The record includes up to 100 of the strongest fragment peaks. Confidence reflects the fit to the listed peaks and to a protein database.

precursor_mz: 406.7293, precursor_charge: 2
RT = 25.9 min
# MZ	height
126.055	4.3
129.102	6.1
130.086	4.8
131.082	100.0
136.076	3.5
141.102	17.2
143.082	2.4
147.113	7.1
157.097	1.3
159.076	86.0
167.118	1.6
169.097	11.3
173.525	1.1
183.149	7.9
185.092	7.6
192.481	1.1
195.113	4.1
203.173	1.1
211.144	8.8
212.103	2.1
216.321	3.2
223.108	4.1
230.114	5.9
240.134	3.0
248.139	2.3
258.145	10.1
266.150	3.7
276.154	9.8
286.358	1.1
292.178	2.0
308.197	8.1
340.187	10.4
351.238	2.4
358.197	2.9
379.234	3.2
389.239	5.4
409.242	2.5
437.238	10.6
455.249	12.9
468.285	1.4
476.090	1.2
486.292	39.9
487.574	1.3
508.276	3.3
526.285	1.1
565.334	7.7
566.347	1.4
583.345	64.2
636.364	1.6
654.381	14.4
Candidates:
* SAAPPLEK	firm, 99%
Mods: none
Elemental formula: C36H61N9O12
Calculated monoisotopic mass: 811.4440 Da
Mass error: +0.1 ppm
Explained intensity: 89%
Bonds covered: 6 of 7
Protein: SH3 domain-containing protein (KXV57_007035, A0A9P8ST15)
Protein positions: 910-917
Protein's organism: Aspergillus fumigatus
Neutral mass: 811.444 Da
Order taken from the database: S1-A2
Peaks accounted for:
147.113  y1
276.154  y2
389.239  y3
486.292  y4
583.345  y5
292.178  y5^2+
654.381  y6
159.076  b2
230.114  b3
129.102  y1-H2O
130.086  y1-NH3
258.145  y2-H2O
468.285  y4-H2O
565.334  y5-H2O
636.364  y6-H2O
212.103  b3-H2O
131.082  a2
141.102  int AP-CO
143.082  int AA
167.118  int PP-CO
169.097  int AP
183.149  int PL-CO
195.113  int PP
211.144  int PL
240.134  int AAP
266.150  int APP
308.197  int PPL
340.187  int PLE
379.234  int APPL
437.238  int PPLE

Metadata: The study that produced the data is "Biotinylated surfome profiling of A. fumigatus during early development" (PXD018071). The specimen is from Aspergillus fumigatus CEA10. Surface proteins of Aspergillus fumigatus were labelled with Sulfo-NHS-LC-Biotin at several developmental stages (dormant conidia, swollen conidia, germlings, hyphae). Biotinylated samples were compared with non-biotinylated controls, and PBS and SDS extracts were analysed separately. The sample: strain: CEA10; extract: SDS buffer extract. Protease: trypsin. Instrument used: Q Exactive HF.